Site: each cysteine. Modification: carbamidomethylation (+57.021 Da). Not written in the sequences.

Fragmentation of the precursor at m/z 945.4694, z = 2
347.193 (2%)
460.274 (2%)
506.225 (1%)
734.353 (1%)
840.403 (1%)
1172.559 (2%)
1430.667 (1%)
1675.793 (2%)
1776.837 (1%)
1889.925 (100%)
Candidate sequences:
#1 ITGEAFVQFASQELAEK with a sodium ion in place of a proton (+21.982 Da); the site is not settled, probability 40%
#2 anything else, probability 60%
Ions assigned:
- 347.193: y3+
- 460.274: y4+
- 1172.559: y10+
- 1675.793: y15+
- 1776.837: y16+
- 1430.667: b13+
- 1889.925: parent+

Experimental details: Species: Homo sapiens. Proteins were digested with trypsin. Acquired on Q Exactive. The peak lists were processed by MaxQuant, which moves fragments of known charge to their 1+ m/z.